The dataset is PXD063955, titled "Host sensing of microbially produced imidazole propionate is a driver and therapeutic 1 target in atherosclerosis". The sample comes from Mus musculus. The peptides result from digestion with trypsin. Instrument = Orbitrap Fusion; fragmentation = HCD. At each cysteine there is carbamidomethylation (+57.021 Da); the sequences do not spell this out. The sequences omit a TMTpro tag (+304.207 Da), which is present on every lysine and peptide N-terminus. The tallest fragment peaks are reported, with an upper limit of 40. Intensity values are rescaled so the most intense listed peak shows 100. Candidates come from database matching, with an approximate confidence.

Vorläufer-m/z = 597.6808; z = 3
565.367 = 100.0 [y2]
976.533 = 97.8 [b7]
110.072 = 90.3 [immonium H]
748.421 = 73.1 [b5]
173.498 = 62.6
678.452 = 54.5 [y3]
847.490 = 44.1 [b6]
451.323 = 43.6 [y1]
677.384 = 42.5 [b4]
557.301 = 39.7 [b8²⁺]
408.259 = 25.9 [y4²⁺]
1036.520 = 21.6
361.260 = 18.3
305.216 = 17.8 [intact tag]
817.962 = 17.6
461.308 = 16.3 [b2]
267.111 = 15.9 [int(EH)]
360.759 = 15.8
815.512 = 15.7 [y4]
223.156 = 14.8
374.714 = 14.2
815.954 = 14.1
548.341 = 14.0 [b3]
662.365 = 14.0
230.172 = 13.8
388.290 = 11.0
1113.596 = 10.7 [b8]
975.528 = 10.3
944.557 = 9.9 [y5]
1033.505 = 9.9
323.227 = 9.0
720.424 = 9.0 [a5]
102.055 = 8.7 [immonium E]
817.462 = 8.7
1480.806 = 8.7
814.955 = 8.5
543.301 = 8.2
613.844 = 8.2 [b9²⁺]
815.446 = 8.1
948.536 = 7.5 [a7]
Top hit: GVSQ(deam)AVEHINK
Estimated confidence: 99%
Modifications: deamidation on Q4
Formula: C66[13C]14H133N17[15N]4O24
Calculated mass: 1790.0183 Da
Matched intensity: 72%
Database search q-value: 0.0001
Stretches of unproven order: G1-V2